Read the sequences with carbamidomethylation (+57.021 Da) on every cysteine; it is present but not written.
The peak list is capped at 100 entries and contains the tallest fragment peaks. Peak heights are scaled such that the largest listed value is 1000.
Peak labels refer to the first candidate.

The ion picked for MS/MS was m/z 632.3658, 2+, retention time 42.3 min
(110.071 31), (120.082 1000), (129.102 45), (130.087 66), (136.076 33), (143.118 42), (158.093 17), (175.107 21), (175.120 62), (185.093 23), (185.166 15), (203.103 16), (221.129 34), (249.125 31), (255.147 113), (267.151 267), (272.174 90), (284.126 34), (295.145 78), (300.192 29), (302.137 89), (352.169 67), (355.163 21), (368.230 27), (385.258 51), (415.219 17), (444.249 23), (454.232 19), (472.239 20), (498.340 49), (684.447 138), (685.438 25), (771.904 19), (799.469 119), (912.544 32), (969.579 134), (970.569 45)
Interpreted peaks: immonium F 120.082, y1-NH3 158.093, y1 175.120, y2-NH3 255.147, a2 267.151, y2 272.174, int DSV-H2O 284.126, b2 295.145, int SVI 300.192, int DSV 302.137, b3 352.169, y3-NH3 368.230, y3 385.258, int IDSV 415.219, y4 498.340, y6 684.447, y7 799.469, y8 912.544, y9 969.579
Best candidate: FFGIDSVILPR
Confidence: 99%
Calculated monoisotopic mass: 1262.7023 Da; Bonds covered: 8 of 10; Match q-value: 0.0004; Observed mass: 1262.717 Da; Order not shown by the fragments: S6-V7

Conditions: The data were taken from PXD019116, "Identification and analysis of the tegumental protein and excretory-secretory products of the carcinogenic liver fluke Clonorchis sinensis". Organisms in this study: Rattus norvegicus and Clonorchis sinensis. Recorded for this sample: time: adult stage. The proteins were cleaved with trypsin. The instrument used was LTQ Orbitrap Elite.